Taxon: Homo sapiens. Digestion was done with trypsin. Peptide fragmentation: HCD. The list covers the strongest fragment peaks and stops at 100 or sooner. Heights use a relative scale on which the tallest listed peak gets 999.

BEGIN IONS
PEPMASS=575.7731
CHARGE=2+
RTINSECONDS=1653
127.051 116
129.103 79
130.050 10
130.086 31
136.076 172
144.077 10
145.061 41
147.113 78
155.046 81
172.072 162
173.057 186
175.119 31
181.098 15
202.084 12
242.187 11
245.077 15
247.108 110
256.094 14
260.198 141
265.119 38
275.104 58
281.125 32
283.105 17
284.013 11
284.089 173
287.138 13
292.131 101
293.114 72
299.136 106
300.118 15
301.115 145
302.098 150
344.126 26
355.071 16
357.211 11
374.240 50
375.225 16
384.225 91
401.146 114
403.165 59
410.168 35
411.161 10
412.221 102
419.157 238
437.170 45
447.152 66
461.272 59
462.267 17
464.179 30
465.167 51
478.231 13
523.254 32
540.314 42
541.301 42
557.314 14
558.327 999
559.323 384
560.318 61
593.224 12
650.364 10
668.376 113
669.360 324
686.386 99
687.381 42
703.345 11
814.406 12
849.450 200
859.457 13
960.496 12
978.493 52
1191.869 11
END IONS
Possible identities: {"GN(+0.98)EYQPSNIK": "98%"}
PTMs: deamidation on N2 | Elemental formula: C49H75N13O19 | Precursor error: +1.2 ppm | Intensity explained: 67% | Measured neutral mass: 1149.532 Da
Annotated peaks:
  147.113 y1
  260.198 y2
  374.240 y3
  461.272 y4
  558.327 y5
  686.386 y6
  849.450 y7
  978.493 y8
  173.057 b2
  302.098 b3
  465.167 b4
  593.224 b5
  129.103 y1-H2O
  130.086 y1-NH3
  242.187 y2-H2O
  357.211 y3-NH3
  540.314 y5-H2O
  541.301 y5-NH3
  668.376 y6-H2O
  669.360 y6-NH3
  155.046 b2-H2O
  284.089 b3-H2O
  447.152 b4-H2O
  145.061 a2
  437.170 a4
  202.084 internal SN
  245.077 internal N(+0.98)E
  265.119 internal EY-CO
  275.104 internal EY-H2O
  281.125 internal PSN-H2O
  292.131 internal YQ
  293.114 internal EY
  299.136 internal PSN
  412.221 internal PSNI
  136.076 Imm-Y